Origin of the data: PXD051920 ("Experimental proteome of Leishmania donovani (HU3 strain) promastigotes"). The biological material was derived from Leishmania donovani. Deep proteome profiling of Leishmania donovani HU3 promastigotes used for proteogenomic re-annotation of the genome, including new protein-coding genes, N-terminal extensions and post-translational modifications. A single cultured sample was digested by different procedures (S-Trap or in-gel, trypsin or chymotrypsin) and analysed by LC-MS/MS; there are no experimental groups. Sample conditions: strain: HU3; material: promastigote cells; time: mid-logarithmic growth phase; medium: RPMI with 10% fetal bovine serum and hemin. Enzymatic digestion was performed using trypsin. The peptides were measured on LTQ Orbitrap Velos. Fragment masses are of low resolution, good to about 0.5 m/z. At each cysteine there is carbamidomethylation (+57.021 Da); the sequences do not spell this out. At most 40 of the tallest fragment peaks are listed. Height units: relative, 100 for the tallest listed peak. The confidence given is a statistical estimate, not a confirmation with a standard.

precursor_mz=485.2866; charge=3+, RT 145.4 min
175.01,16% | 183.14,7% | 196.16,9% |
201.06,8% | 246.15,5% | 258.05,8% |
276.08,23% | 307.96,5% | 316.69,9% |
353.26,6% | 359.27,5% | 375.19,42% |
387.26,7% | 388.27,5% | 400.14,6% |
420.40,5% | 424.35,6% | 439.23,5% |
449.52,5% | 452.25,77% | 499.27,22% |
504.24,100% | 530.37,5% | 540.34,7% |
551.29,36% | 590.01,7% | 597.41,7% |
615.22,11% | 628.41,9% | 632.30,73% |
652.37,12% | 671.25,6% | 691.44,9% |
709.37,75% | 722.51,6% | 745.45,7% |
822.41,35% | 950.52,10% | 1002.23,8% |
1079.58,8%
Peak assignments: y1 at 175.01, y2-H2O at 258.05, y2 at 276.08, y5++ at 316.69, b4 at 353.26, y3 at 375.19, b5 or y8++ at 452.25, y4 at 504.24, b11++ at 540.34, b6 or y10++ at 551.29, b12++ at 590.01, y5-NH3 at 615.22, y5 at 632.30, b7 at 652.37, b8 at 709.37, y6 at 745.45, b9 at 822.41, b10 at 950.52, b11 at 1079.58
Leading candidate: APLAVVTGLQEVTR (0.99)
Modified residues: none
Molecular formula: C64H112N18O20
Calculated mass: 1452.8300 Da
Share of listed intensity explained: 79%
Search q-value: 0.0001
Measured neutral mass: 1452.838 Da
Order not fixed by the main ion series: A1-A4, V5-T7